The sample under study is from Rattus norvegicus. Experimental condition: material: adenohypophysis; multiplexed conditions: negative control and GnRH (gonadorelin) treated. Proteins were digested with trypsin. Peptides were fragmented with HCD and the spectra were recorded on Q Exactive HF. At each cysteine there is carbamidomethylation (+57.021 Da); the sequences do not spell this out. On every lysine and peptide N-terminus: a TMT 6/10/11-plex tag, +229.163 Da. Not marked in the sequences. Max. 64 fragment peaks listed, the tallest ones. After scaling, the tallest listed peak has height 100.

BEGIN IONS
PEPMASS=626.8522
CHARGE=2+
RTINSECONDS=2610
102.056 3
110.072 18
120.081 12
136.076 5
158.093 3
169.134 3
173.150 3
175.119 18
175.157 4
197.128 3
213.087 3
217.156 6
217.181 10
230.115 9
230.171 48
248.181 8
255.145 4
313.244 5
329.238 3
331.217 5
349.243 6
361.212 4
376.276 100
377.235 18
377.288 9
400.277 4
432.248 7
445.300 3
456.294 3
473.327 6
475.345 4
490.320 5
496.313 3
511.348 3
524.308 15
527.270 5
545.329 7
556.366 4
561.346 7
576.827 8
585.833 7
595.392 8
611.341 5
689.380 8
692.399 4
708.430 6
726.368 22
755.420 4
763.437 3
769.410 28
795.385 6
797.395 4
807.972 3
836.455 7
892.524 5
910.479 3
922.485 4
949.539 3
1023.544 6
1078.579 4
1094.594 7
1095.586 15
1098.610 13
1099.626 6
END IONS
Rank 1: TMVQFLER - 90%
PTMs: only the fixed ones | Explained intensity: 20% | Bond coverage: 5 of 7 | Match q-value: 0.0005 | Protein's organism: Rattus norvegicus | Measured neutral mass: 1251.690 Da | Residues whose order the peaks leave open: M2-Q4
Fragment matches:
102.056  Imm-E
120.081  Imm-F
158.093  y(1)-NH3
175.119  y(1)
230.171  tag ion
331.217  b(1)
689.380  b(4)
836.455  b(5)
922.485  y(7)
949.539  b(6)
1078.579  b(7)
Probable second peptide in the scan: MALFAGGK, 2+, precursor 626.88. Ions: y(1) 376.276, b(2) 432.248, y(3) 490.320, b(3) 545.329, b(4) 692.399, b(5) 763.437